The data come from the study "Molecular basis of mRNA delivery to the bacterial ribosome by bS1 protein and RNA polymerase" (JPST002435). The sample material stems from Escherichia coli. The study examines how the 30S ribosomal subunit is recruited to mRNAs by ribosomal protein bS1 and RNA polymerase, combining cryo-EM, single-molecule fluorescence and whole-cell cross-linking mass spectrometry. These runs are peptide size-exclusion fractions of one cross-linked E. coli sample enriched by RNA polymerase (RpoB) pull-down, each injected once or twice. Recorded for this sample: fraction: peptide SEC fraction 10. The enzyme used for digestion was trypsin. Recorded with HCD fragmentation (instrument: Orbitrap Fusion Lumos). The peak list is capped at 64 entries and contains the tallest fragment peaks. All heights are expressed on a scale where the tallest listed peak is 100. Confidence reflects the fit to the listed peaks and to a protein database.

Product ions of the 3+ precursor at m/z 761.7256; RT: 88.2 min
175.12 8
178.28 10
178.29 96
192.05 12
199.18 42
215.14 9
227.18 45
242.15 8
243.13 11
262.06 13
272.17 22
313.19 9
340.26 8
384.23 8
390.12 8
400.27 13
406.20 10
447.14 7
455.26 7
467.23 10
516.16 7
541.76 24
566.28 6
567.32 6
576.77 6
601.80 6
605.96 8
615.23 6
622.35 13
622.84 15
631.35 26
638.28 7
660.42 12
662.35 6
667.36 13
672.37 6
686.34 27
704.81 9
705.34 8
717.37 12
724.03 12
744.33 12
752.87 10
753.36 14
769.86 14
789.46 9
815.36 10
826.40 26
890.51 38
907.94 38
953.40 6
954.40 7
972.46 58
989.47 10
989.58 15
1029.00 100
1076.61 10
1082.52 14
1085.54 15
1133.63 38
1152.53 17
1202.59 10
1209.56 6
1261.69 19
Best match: LLLEYLEEKYE[+14.0157]EHLYER
Assignment confidence: toss-up
Alternative assignments: LLLEYLEEKYEE[+14.0157]HLYER (toss-up)
Protein: Glutathione S-transferase class-mu 26 kDa isozyme (P08515)
Position in protein: 19-35
Protein's organism: Schistosoma japonicum
Neutral mass: 2282.155 Da
Marked peaks, taking the likeliest candidate:
m/z 1029.00: y(15) 2+
m/z 972.46: y(14) 2+
m/z 227.18: b(2)
m/z 199.18: a(2)
m/z 907.94: y(13) 2+
m/z 686.34: y(15) 3+
m/z 826.40: y(12) 2+
m/z 1152.53: y(8)
m/z 1085.54: y(16) 2+
m/z 769.86: y(11) 2+
m/z 724.03: y(16) 3+
m/z 717.37: y(5)
m/z 406.20: LEY internal
m/z 467.23: y(3)
m/z 989.47: y(7)
m/z 705.34: y(10) 2+
m/z 175.12: y(1)
m/z 340.26: b(3)
m/z 576.77: y(8) 2+